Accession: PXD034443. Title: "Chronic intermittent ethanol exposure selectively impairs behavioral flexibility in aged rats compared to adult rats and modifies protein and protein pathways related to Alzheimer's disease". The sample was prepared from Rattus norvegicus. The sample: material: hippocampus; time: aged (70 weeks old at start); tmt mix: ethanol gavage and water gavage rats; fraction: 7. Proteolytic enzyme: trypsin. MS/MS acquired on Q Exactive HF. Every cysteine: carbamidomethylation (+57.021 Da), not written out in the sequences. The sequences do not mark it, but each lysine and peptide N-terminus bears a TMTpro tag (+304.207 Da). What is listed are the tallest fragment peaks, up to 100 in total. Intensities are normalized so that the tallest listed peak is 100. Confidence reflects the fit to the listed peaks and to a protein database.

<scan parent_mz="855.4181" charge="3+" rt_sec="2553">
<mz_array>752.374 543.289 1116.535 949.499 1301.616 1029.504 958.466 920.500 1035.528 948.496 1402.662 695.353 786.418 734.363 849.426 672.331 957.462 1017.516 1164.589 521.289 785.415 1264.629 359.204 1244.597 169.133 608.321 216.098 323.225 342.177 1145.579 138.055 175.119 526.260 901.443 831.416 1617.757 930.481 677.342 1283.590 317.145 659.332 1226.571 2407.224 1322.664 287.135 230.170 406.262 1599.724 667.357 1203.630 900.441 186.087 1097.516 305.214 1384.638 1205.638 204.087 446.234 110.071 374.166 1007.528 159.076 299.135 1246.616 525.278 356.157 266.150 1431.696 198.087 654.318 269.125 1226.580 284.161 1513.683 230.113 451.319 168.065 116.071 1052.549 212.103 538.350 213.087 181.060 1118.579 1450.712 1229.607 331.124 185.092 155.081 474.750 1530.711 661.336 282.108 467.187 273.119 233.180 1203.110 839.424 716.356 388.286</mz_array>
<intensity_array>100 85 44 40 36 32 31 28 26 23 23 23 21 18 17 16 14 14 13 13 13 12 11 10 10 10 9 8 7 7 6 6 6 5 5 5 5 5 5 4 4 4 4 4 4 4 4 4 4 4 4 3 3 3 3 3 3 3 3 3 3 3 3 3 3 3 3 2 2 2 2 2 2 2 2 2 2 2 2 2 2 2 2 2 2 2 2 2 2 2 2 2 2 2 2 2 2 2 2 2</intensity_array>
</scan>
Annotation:
175.119  y1 +R
359.204  y3 +PS
446.234  y4 +S
543.289  y5 +P
672.331  y6 +E
785.415  y7 +L
900.441  y8 +D
957.462  y9 +G
406.262  b1 +T
521.289  b2 +D
608.321  b3 +S
695.353  b4 +S
752.374  b5 +G
849.426  b6 +P
948.496  b7 +V
1035.528  b8 +S
1264.629  b10 +QT
342.177  y3-NH3
525.278  y5-H2O
526.260  y5-NH3
654.318  y6-H2O
1097.516  y11-H2O
1226.571  y12-NH3
1283.590  y13-NH3
1384.638  y14-NH3
1599.724  y16-NH3
677.342  b4-H2O
734.363  b5-H2O
831.416  b6-H2O
930.481  b7-H2O
1017.516  b8-H2O
1145.579  b9-H2O
1246.616  b10-H2O
1431.696  b12-H2O
667.357  a4
920.500  a7
1007.528  a8
155.081  int(GP)
159.076  int(TG)
185.092  int(PS)
186.087  int(GQ)
198.087  int(SQ-H2O)
212.103  int(QT-H2O)
216.098  int(SQ)
230.113  int(QT)
266.150  int(PVS-H2O)
269.125  int(QTG-H2O)
273.119  int(GQS)
284.161  int(PVS)
287.135  int(QTG)
299.135  int(SQT-H2O)
317.145  int(SQT)
331.124  int(SAGD)
374.166  int(SQTG)
305.214  tag ion
Leading candidate: TDSSGPVSQTGQSAGDLEPSPSR - 99%
Calculated mass: 2563.2323 Da
Matched intensity: 61%
Cleavages seen: 17 of 22
Protein: Rho guanine nucleotide exchange factor 26 (Arhgef26, D4A1D2)
Neutral mass: 2563.232 Da
Residues whose order the peaks leave open: Q9-T10, G11-A14, P21-S22